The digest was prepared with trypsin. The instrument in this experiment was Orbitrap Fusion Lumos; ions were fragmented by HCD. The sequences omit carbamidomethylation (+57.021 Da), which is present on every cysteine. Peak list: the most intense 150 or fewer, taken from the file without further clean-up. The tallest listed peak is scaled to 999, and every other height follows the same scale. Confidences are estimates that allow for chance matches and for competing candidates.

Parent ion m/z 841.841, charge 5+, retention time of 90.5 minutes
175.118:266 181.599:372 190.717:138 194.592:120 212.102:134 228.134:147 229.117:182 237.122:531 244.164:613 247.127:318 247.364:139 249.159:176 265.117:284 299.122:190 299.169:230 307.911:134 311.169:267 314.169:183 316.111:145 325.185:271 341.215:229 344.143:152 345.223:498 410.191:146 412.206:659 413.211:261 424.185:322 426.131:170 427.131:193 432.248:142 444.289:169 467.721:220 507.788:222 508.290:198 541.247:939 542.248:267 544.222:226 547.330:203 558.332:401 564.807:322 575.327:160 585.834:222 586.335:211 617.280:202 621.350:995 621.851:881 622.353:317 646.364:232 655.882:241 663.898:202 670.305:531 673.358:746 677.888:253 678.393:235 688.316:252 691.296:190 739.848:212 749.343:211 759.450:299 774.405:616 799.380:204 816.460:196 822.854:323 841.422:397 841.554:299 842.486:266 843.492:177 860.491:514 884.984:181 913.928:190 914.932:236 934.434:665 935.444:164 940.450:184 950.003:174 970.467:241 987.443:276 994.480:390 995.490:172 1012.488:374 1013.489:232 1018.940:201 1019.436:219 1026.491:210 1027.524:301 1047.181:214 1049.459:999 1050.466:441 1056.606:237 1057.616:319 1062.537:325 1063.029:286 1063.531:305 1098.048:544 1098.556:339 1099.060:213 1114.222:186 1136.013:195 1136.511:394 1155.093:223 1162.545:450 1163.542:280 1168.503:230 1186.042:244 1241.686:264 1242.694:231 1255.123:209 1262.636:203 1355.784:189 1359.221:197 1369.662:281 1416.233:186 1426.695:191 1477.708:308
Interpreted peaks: [(175.12, "y(1) +R"), (345.22, "y(3) +AV"), (444.29, "y(4) +V"), (558.33, "y(5) +N"), (673.36, "y(6) +D"), (774.41, "y(7) +T"), (934.43, "y(8) +C"), (467.72, "y(8)^2+"), (1049.46, "y(9) +D"), (1162.55, "y(10) +L"), (913.93, "y(16)^2+"), (970.47, "y(17)^2+ +I"), (1062.54, "y(19)^2+ +AL"), (1098.05, "y(20)^2+ +A"), (1369.66, "y(25)^2+"), (228.13, "b(2) +IN"), (325.19, "b(3) +P"), (575.33, "b(5) +HI"), (646.36, "b(6) +A"), (759.45, "b(7) +I"), (860.49, "b(8) +T"), (1056.61, "b(10) +PV"), (585.83, "b(11)^2+ +N"), (1241.69, "b(12) +A"), (621.35, "b(12)^2+"), (677.89, "b(13)^2+ +L"), (884.98, "b(17)^2+"), (1416.23, "b(27)^2+"), (547.33, "a(5)"), (299.17, "int NAL"), (311.17, "int PVN"), (314.17, "int AEL"), (316.11, "int DAE"), (344.14, "int LDD"), (586.34, "b(11)^2+ isotope"), (621.85, "b(12)^2+ isotope"), (622.35, "b(12)^2+ 2nd isotope"), (678.39, "b(13)^2+ isotope"), (935.44, "y(8) isotope"), (1050.47, "y(9) isotope"), (1063.03, "y(19)^2+ isotope"), (1063.53, "y(19)^2+ 2nd isotope"), (1098.56, "y(20)^2+ isotope"), (1099.06, "y(20)^2+ 2nd isotope"), (1163.54, "y(10) isotope"), (1242.69, "b(12) isotope")]
Proposed peptides:
* INPHIAITPVNALLDDAELAALIAEHDLVLDCTDNVAVR, probability 0.99
Modifications: only the fixed ones
Molecular formula: C184H302N50O60S
Matched intensity: 47%
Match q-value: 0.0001
Measured neutral mass: 4204.169 Da
Residues whose order the peaks leave open: I1-N2, H4-I5, P9-V10, D15-A17, E18-L19, A21-L22, A24-D27, L28-V29, A37-V38